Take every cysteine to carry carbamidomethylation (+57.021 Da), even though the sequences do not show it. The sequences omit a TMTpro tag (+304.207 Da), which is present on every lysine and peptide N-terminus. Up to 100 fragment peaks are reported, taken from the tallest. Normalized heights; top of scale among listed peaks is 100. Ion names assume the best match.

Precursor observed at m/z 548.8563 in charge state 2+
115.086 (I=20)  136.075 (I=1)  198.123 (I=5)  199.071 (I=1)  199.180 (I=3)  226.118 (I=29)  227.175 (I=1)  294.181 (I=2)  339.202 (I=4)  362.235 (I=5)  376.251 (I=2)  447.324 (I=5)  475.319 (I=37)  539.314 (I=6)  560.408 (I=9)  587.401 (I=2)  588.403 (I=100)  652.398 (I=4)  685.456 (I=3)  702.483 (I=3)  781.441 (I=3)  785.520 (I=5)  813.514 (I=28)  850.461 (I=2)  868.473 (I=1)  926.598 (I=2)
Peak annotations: none
Best hit: unassigned
Precursor neutral mass: 1095.698 Da

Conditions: Sample from Rattus norvegicus. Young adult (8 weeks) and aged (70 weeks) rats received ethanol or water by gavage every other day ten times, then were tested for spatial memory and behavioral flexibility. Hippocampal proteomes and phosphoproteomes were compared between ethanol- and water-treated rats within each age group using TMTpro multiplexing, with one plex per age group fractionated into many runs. Sample conditions: material: hippocampus; time: young adult (8 weeks old at start); tmt mix: ethanol gavage and water gavage rats; fraction: 19. enzyme=trypsin. The instrument in this experiment was Q Exactive HF.